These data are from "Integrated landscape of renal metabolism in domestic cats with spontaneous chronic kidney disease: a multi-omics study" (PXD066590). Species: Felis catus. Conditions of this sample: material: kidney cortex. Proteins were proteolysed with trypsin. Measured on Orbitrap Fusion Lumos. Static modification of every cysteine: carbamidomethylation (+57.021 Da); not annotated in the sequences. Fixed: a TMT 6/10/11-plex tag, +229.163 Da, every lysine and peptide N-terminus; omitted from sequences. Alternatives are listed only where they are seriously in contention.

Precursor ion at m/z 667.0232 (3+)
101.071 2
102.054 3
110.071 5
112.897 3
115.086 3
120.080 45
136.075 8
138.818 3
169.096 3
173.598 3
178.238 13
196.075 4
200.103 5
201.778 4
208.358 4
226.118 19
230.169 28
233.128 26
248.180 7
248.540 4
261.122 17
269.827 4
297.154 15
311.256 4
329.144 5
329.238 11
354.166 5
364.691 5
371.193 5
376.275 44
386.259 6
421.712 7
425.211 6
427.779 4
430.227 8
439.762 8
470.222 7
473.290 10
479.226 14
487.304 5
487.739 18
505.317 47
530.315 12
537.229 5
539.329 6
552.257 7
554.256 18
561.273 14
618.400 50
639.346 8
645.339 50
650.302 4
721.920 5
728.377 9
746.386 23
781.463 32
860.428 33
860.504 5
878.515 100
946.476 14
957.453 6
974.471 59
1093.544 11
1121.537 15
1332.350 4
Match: VGSGDTNNFPYLEK
Estimated confidence: 99%
Next best: none
Modifications: only the fixed ones; Monoisotopic mass: 1998.0464 Da; Precursor error: +0.7 ppm; Bonds covered: 13 of 13; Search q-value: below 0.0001; Protein match: AFP-like domain-containing protein (NANS, A0ABI7WSV0); Residues: 132-145; Measured neutral mass: 1998.048 Da; Order not shown by the fragments: none
Annotation:
102.054	immonium E
120.080	immonium F
136.075	immonium Y
230.169	whole tag
233.128	int PY-CO
261.122	int PY
329.238	b1+
376.275	y1+
386.259	b2+
439.762	y5++
473.290	b3+
487.304	y2-H2O+
505.317	y2+
530.315	b4+
618.400	y3+
645.339	b5+
728.377	b6-H2O+
746.386	b6+
781.463	y4+
860.428	b7+
860.504	y5-H2O+
878.515	y5+
946.476	a8+
957.453	b8-NH3+
974.471	b8+
1093.544	a9+
1121.537	b9+